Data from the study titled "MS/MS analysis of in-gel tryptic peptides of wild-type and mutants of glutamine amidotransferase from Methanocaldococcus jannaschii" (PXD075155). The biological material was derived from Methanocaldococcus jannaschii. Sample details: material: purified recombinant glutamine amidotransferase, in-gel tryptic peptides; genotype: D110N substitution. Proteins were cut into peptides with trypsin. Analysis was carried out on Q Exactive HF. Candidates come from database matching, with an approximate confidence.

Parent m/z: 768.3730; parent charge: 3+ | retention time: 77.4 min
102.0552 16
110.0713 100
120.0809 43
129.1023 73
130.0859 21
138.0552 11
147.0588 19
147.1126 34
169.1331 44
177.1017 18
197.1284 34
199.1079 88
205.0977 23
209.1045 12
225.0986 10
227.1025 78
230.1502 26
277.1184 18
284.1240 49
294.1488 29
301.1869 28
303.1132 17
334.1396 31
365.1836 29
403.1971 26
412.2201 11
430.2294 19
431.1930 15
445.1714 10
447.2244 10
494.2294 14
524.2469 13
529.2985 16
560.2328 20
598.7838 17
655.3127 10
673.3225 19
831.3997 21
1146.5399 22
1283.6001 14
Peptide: VPEGFEILAHSDIC[Propionamide]QVEAM[Oxidation]K (very weak)
Neutral mass: 2302.097 Da
Ions assigned:
- imm. E, 102.0552
- imm. H, 110.0713
- imm. F, 120.0809
- y(1)-18, 129.1023
- y(1)-17, 130.0859
- y(1), 147.1126
- a(2), 169.1331
- b(2), 197.1284
- y(2)-64, 230.1502
- y(2)-17, 277.1184
- internal PEG, 284.1240
- y(2), 294.1488
- y(3)-64, 301.1869
- internal EGF, 334.1396
- y(3), 365.1836
- y(4)-64, 430.2294
- internal PEGF, 431.1930
- internal GFEI, 447.2244
- y(4), 494.2294
- y(5)-64, 529.2985
- internal PEGFE, 560.2328
- internal PEGFEI, 673.3225
- y(7)-64, 831.3997
- y(10)-64, 1146.5399
- y(11)-64, 1283.6001